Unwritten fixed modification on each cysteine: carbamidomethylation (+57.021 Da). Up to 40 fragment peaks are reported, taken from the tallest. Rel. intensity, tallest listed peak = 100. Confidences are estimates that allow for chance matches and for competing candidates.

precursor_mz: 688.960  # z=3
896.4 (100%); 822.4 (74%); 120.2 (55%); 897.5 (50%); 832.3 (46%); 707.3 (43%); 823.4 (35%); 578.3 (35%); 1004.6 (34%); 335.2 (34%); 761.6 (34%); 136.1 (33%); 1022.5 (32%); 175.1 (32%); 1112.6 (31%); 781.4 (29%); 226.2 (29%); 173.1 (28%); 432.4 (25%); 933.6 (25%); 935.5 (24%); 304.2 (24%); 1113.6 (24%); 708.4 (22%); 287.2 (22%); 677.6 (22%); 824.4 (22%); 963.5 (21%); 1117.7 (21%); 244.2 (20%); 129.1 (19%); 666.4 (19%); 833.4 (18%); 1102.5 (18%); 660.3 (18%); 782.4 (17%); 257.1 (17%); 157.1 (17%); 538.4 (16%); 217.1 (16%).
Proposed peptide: FRYAQDDFSLDENECR (prob. 99%)
Share of listed intensity explained: 64%; Bonds covered: 12 of 15; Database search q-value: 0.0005; Source protein: Neuronal migration protein doublecortin (Dcx, Q9ESI7); Organism: Rattus norvegicus; Observed mass: 2063.858 Da
Fragment assignments:
mz,ion
120.2,imm F
136.1,imm Y
157.1,y1-H2O
175.1,y1
287.2,b2-NH3
304.2,b2
335.2,y2
538.4,b4
578.3,y4
666.4,b5
707.3,y5
708.4,y5+i
781.4,b6
782.4,b6+i
822.4,y6
823.4,y6+i
896.4,b7
897.5,b7+i
935.5,y7
1022.5,y8
1112.6,b9-H2O
1113.6,b9-H2O+i

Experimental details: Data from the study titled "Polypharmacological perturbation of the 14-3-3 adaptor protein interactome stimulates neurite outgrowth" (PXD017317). This one is from Rattus norvegicus. Recorded for this sample: material: cortical neuron lysate; time: 7 days in vitro; extract: GST-14-3-3 epsilon pull-down. Protein digestion was performed with trypsin. MS/MS acquired on Orbitrap Fusion. Low-resolution MS/MS; allow 0.5 m/z on fragment masses.